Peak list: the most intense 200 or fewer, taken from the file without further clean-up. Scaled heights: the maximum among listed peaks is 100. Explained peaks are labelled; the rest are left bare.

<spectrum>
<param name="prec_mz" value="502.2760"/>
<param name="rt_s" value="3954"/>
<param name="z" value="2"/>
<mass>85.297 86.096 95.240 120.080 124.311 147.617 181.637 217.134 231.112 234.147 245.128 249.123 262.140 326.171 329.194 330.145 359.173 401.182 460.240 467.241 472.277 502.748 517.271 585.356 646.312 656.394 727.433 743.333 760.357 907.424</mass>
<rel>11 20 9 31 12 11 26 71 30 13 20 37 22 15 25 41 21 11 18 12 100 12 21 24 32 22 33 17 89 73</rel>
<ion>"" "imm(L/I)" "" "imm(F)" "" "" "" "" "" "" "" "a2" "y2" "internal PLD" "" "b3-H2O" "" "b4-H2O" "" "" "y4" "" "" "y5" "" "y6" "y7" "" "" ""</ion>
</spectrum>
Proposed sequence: EFAAIPLDK
Chance of being right: 99%
Could also be: n/a
Elemental formula: C47H74N10O14
Calculated mass: 1002.5386 Da

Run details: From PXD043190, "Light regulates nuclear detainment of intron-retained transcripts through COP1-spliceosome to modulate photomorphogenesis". Species of origin: Arabidopsis thaliana. Conditions of this sample: genotype: DCS3 overexpression (HA tag); treatment: immunoprecipitation bait DCS3 (HA tag). Protein cleavage by trypsin. The fragmentation method was HCD, and the measurements were made on Orbitrap Fusion.